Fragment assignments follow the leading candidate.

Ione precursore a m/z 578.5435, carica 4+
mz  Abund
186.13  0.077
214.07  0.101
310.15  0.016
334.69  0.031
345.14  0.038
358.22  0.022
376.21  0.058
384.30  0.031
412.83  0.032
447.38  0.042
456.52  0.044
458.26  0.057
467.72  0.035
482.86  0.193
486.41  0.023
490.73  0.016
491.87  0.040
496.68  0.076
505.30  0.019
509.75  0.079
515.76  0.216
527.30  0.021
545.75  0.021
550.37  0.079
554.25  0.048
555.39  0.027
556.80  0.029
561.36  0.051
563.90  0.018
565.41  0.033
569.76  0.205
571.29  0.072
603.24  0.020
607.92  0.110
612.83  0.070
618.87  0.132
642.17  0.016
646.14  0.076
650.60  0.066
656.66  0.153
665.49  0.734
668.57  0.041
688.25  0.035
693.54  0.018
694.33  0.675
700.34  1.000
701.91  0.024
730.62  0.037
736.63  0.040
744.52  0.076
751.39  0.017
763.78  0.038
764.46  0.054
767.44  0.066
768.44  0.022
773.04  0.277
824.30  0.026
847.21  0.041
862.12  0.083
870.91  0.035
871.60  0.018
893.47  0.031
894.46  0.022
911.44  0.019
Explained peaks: a2 at 186.13 | b2 at 214.07 | b3 at 345.14 | y1-H2O at 358.22 | y1 at 376.21 | b4 at 458.26 | b10-H2O(2+) at 482.86 | y2 at 505.30 | y13(3+) at 515.76 | b5-NH3 at 554.25 | b5 at 571.29 | y9(2+) at 607.92 | y16(3+) at 618.87 | y10(2+) at 665.49 | y18-H2O(3+) or y18-NH3(3+) at 694.33 | y18(3+) or y11(2+) at 700.34 | b7 at 767.44 | b7 isotope at 768.44 | y13(2+) at 773.04 | y15-H2O(2+) at 862.12 | y15(2+) at 870.91 | b9-H2O at 893.47 | b9 at 911.44
Match: NVMLLPVGSADDGAHSQNEK(+229.16) (confident, 99%)
Chemical formula: C94[13C]4H160N27[15N]O34S
Calculated monoisotopic mass: 2310.1477 Da
Intensity explained: 69%
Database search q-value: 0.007
From protein: Cytosolic non-specific dipeptidase (CNDP2, Q96KP4)
Location: 431-450
Organism: Homo sapiens
Observed mass: 2310.145 Da
Stretches of unproven order: N1-V2, P6-V7, G8-S9, D12-N18

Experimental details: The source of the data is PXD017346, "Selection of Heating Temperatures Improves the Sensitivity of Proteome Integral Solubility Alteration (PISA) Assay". Organism of origin: Homo sapiens. The sample: material: cell line lysate. Proteins were subjected to digestion with trypsin. These are CID spectra acquired on Orbitrap Fusion. Expect fragment mass errors of up to 0.5 m/z.